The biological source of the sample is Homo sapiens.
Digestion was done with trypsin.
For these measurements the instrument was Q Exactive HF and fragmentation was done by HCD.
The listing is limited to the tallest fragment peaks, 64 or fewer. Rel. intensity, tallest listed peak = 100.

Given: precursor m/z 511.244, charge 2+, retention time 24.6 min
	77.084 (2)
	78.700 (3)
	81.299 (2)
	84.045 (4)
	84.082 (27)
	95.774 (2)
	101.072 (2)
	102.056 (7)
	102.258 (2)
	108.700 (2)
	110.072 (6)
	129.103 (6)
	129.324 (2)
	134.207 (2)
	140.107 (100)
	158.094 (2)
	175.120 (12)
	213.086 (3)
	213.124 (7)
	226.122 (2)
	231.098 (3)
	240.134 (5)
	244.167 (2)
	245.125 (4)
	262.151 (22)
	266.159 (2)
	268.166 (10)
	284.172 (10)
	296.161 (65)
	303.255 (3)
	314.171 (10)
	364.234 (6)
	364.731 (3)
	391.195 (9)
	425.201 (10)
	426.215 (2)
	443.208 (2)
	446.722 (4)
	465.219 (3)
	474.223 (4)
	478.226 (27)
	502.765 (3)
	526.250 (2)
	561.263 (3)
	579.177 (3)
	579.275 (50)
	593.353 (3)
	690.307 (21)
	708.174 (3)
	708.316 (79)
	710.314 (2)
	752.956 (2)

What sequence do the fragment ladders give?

Taking the precursor at m/z 511.244 with its charge of 2+, we get a neutral mass of 1020.473 Da.

y ladder as read from the C-terminus, with water plus a proton (19.018) as the base:
y1 175.120: +156.102 = R
y2 262.151: +87.031 = S
y3 391.195: +129.044 = E
y4 478.226: +87.031 = S
y5 579.275: +101.049 = T
y6 708.316: +129.041 = E
Difference between MH+ and the last y ion: 313.16 = an unresolved gap

What the steps support is (313.16 Da)ETSESR; they leave the rest open.

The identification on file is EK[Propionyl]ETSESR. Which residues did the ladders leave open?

Gap 313.16 -> EK[Propionyl] (313.164)
The whole peptide comes to 1020.472 Da, against 1020.473 measured.

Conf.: 0.90
Fragment ions: {"E-H2O immonium": 84.045, "a1": 102.056, "y1-NH3": 158.094, "y1": 175.120, "int(ET-H2O)": 213.086, "int(ET)": 231.098, "y2-NH3": 245.125, "y2": 262.151, "b2-H2O": 296.161, "b2": 314.171, "y3": 391.195, "b3-H2O": 425.201, "y7++": 446.722, "y4": 478.226, "b4-H2O": 526.250, "y5-H2O": 561.263, "y5": 579.275, "y6-H2O": 690.307, "y6": 708.316}